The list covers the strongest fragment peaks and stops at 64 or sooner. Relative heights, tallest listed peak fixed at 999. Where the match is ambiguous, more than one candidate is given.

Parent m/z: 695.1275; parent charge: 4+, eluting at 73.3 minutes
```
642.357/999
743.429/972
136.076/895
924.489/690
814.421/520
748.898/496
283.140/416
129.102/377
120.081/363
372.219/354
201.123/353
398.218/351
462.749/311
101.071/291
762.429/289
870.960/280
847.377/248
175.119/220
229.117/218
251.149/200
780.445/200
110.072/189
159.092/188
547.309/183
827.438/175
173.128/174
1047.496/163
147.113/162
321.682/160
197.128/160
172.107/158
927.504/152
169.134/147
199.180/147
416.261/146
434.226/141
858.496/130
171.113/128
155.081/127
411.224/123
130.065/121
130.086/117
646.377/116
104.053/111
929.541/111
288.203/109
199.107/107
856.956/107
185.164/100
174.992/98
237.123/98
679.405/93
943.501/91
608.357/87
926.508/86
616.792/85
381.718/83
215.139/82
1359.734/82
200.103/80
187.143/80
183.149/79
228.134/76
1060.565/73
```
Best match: KVQQELSRPGMLEMLLPGQPEAVAR
Confidence: 90%
Lower-ranked matches: none found
Modified residues: none
Chemical formula: C120H205N35O36S2
Precursor mass error: +2.9 ppm
Cleavages seen: 8 of 24
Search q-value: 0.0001
Protein match: Glutathione synthetase (GSS, P48637)
Protein positions: 306-330
Measured neutral mass: 2776.481 Da
Fragment annotation: 175.119 y1, 416.261 y4, 642.357 y6, 321.682 y6++, 827.438 y8, 924.489 y9, 462.749 y9++, 748.898 b13++, 814.421 b14++, 870.960 b15++, 927.504 b16++, 398.218 b7-H2O++, 283.140 internal PGQ, 101.071 Q immonium, 104.053 M immonium

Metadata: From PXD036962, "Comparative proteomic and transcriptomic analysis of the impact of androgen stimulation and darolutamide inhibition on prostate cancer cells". Species sampled: Homo sapiens. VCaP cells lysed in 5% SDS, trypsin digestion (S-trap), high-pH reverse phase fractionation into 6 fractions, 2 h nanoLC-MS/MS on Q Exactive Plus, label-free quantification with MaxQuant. Conditions of this sample: strain: VCaP; material: prostate cancer cell line. The digest was prepared with trypsin. MS/MS on Q Exactive Plus, fragmentation by HCD.